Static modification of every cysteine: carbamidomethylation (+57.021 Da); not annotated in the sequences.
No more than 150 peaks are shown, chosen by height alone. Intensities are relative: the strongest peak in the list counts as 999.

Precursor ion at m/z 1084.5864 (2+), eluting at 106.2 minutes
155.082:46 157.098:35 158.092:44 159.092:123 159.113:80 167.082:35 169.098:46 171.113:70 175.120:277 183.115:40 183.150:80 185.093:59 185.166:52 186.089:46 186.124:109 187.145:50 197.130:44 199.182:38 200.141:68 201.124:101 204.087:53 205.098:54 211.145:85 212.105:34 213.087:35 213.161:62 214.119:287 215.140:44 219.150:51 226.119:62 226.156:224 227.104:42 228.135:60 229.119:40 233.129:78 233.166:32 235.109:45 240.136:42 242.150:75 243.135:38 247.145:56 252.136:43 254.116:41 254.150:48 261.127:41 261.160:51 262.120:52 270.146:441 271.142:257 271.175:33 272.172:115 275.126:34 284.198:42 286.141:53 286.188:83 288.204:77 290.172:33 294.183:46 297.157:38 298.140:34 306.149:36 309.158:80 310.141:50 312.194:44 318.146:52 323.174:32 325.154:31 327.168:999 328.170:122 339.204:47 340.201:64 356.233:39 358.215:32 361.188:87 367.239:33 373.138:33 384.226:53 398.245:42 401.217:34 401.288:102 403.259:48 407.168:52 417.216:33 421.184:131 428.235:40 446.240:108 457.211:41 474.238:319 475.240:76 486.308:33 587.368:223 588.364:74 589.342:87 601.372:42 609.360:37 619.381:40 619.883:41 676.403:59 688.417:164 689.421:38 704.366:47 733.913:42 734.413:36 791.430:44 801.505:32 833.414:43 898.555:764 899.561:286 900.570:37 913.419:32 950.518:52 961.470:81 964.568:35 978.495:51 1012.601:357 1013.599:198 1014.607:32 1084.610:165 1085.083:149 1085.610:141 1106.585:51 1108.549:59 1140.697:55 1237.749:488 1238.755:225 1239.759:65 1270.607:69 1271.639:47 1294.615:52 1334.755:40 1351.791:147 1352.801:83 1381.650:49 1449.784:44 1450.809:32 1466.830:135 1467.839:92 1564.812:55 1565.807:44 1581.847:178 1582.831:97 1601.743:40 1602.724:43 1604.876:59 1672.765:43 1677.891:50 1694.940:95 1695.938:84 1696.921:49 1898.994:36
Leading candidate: (fo)-LQGFLDDNPKNPITWLIR
Match confidence: fairly confident, 85%
Close rivals: none of these, doubtful, 15%
Modifications: formylation on the N-terminus | Precursor error: +7.2 ppm | Explained intensity: 63% | Source protein: Nitrite oxidoreductase subunit B (narH, Q1PZD5) | Position in protein: 268-285 | Neutral mass: 2167.158 Da
Annotated peaks:
y1-NH3: 158.092
W immonium: 159.092
y1: 175.120
internal-PI-CO: 183.150
internal-QG: 186.089
internal-IT-CO: 187.145
internal-IT-H2O: 197.130
internal-LD-CO: 201.124
internal-GF: 205.098
internal-PI: 211.145
internal-NP: 212.105
internal-IT: 215.140
internal-PK: 226.156
internal-LD: 229.119
internal-FL-CO: 233.166
a2: 242.150
b2-H2O: 252.136
internal-FL: 261.160
b2: 270.146
y2-NH3: 271.175
y2: 288.204
internal-PIT-H2O: 294.183
b3-H2O: 309.158
b3-NH3: 310.141
internal-PIT: 312.194
b3: 327.168
b3 iso1: 328.170
internal-NPK: 340.201
internal-ITW: 401.217
y3: 401.288
a4: 446.240
b4-NH3: 457.211
b4: 474.238
b4 iso1: 475.240
y4: 587.368
y10²⁺: 619.381
y10²⁺ iso1: 619.883
y11²⁺: 676.403
y5: 688.417
y5 iso1: 689.421
y12²⁺: 733.913
y12²⁺ iso1: 734.413
y13²⁺: 791.430
y6: 801.505
y7: 898.555
y7 iso1: 899.561
y7 iso2: 900.570
y8: 1012.601
y8 iso1: 1013.599
y8 iso2: 1014.607
y9: 1140.697
y10: 1237.749
y10 iso1: 1238.755
y10 iso2: 1239.759
b11: 1270.607
y11-NH3: 1334.755
y11: 1351.791
y11 iso1: 1352.801
y12-NH3: 1449.784
y12: 1466.830
y12 iso1: 1467.839
y13-NH3: 1564.812
y13-NH3 iso1: 1565.807
y13: 1581.847
y14-NH3: 1677.891
y14: 1694.940
y14 iso1: 1695.938

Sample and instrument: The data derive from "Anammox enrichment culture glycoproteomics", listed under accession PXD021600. The study covers Candidatus Kuenenia stuttgartensis and Candidatus Brocadia sapporoensis. Sample conditions: material: enrichment culture biomass. The enzyme used for digestion was trypsin. The peptide ions were fragmented by HCD; the mass spectrometer was Q Exactive.